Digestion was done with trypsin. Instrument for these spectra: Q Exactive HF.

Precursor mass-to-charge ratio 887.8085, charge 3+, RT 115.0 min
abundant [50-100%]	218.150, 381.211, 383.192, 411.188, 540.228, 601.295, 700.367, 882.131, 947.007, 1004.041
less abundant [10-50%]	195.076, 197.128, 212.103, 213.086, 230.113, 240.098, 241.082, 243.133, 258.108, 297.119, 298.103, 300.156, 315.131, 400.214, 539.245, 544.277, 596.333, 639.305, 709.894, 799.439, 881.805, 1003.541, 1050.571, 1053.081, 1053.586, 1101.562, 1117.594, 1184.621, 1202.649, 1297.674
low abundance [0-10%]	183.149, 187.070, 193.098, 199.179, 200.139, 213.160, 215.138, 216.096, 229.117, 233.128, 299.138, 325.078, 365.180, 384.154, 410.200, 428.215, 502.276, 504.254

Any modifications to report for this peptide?
Negative.

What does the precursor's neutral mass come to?
Neutral mass: 2660.404 Da; formula: (m/z − 1.00728) × 3.

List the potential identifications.
QEGLEVLGWRPVPVNTSVVGYYAK
How sure: 0.99
Runners-up: nothing close

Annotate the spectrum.
187.070 (int(EG)) | 197.128 (int(PV)) | 200.139 (y2-H2O) | 213.160 (int(VL)) | 215.138 (int(LE-CO)) | 216.096 (int(NT)) | 218.150 (y2) | 229.117 (int(EV)) | 230.113 (a2) | 240.098 (b2-H2O) | 241.082 (b2-NH3) | 243.133 (int(LE)) | 258.108 (b2) | 297.119 (b3-H2O) | 298.103 (b3-NH3) | 300.156 (int(EGL)) | 315.131 (b3) | 381.211 (y3) | 384.154 (int(GYY)) | 400.214 (y7 2+) | 410.200 (b4-H2O) | 411.188 (b4-NH3) | 428.215 (b4) | 539.245 (b5-H2O) | 540.228 (b5-NH3) | 544.277 (y4) | 601.295 (y5) | 639.305 (b6-NH3) | 700.367 (y6) | 799.439 (y7) | 881.805 (p-H2O 3+) | 882.131 (p-NH3 3+) | 947.007 (y17 2+) | 1003.541 (y18 2+) | 1004.041 (y18 2+ M+1) | 1050.571 (b20-H2O 2+) | 1053.081 (y19 2+) | 1053.586 (y19 2+ M+1) | 1101.562 (y10) | 1117.594 (y20 2+) | 1202.649 (y22 2+) | 1297.674 (y12)

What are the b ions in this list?
b2, b3 and b4.

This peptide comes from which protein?
glutamate synthase (ferredoxin) (GLYMA_03G128300, A0A368UIE4), residues 203 to 226.

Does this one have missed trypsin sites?
No site was missed.

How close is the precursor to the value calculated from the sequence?
We calculate m/z 887.8060, so the error is +2.8 ppm.